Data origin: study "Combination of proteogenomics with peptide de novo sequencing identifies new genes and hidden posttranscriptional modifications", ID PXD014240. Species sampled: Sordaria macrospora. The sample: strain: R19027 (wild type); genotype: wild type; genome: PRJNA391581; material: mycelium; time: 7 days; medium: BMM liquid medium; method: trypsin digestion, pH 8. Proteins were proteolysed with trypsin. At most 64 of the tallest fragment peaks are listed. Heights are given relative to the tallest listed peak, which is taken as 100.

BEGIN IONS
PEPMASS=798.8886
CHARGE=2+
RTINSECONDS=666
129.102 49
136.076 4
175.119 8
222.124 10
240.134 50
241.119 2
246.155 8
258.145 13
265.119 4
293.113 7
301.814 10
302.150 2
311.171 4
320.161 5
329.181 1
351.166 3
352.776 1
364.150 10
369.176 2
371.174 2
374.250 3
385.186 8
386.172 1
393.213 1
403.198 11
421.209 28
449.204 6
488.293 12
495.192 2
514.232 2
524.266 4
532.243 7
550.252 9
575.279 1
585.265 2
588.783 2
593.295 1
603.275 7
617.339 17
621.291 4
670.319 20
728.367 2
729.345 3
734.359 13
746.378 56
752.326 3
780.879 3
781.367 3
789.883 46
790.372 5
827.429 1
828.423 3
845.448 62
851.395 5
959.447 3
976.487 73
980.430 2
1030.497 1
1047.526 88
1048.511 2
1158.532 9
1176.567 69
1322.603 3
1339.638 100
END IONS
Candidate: EKYEAMVEENKAR, 99%
Modifications: none; Bond coverage: 12 of 12; Source protein: Maltose/galactoside acetyltransferase domain-containing protein (SMACR_08658, A0A8S8ZKL0); Position in protein: 228-240; Observed mass: 1595.763 Da
Fragment ions: y(1)+ +R at 175.119 | y(2)+ +A at 246.155 | y(3)+ +K at 374.250 | y(4)+ +N at 488.293 | y(5)+ +E at 617.339 | y(6)+ +E at 746.378 | y(7)+ +V at 845.448 | y(8)+ +M at 976.487 | y(9)+ +A at 1047.526 | y(9)++ at 524.266 | y(10)+ +E at 1176.567 | y(10)++ at 588.783 | y(11)+ +Y at 1339.638 | y(11)++ at 670.319 | y(12)++ +K at 734.359 | b(2)+ +EK at 258.145 | b(3)+ +Y at 421.209 | b(4)+ +E at 550.252 | b(5)+ +A at 621.291 | b(6)+ +M at 752.326 | b(7)+ +V at 851.395 | b(8)+ +E at 980.430 | y(6)-H2O+ at 728.367 | y(6)-NH3+ at 729.345 | y(7)-H2O+ at 827.429 | y(7)-NH3+ at 828.423 | y(9)-NH3+ at 1030.497 | y(11)-NH3+ at 1322.603 | b(2)-H2O+ at 240.134 | b(2)-NH3+ at 241.119 | b(3)-H2O+ at 403.198 | b(4)-H2O+ at 532.243 | b(5)-H2O+ at 603.275 | a(3)+ at 393.213 | a(5)+ at 593.295 | parent-H2O++ at 789.883 | parent-NH3++ at 790.372 | int YE-CO at 265.119 | int YE at 293.113 | int YEA at 364.150 | int YEAM at 495.192 | immonium Y at 136.076